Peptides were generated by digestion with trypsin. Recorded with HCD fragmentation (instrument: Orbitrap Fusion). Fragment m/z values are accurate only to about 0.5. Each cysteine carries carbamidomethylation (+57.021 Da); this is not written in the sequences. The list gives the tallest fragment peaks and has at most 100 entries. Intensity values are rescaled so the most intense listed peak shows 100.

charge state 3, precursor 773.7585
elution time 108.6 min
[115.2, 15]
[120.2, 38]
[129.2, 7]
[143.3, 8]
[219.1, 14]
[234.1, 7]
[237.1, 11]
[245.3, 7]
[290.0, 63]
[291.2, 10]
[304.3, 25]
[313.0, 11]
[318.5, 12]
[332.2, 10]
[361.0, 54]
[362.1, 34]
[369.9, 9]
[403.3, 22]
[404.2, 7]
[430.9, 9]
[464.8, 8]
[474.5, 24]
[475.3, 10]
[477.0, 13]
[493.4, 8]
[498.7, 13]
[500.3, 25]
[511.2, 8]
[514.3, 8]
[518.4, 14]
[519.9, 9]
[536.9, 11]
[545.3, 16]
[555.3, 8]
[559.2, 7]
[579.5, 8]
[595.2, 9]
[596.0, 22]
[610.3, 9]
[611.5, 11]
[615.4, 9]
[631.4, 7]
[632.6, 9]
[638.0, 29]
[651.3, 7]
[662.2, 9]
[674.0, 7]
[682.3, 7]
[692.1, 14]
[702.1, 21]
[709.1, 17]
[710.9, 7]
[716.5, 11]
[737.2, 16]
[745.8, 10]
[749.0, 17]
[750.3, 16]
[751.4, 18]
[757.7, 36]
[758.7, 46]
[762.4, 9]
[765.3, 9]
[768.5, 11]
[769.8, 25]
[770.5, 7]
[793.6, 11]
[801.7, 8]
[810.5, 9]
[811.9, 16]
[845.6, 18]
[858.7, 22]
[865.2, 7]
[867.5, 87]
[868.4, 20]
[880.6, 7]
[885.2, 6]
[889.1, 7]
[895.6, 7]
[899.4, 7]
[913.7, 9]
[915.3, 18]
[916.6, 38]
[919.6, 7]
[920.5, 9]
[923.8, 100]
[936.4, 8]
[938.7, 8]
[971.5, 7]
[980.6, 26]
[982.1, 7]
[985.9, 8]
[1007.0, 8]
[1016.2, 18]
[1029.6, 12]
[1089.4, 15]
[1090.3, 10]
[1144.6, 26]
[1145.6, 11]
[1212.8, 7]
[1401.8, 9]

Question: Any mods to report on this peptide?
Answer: Yes, the peptide carries carbamylation on the N-terminus.

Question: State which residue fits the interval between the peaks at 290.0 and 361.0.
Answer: Spacing 71.0 -> alanine (A), residue mass 71.0.

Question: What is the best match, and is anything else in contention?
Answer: (carb)-VFALLNTDIMVRPVTLCVSK, strong

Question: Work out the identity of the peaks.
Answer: F immonium = 120.2; y2 = 234.1; b2 = 290.0; b3 = 361.0; y4 = 493.4; a5 = 559.2; y12++ = 702.1; b12++ = 709.1; b13++ = 757.7; b8-H2O = 899.4; y16++ = 923.8; y19++ = 1089.4

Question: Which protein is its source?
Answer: Formaldehyde-activating enzyme (KEC54_17400, A0AAX3W9U8), residues 54 to 73 (other genes whose proteins hold it: 1).

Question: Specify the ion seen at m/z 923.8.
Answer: The signal at m/z 923.8 is annotated y16++: the last 16 residues (LNTDIMVRPVTLCVSK), charge 2+.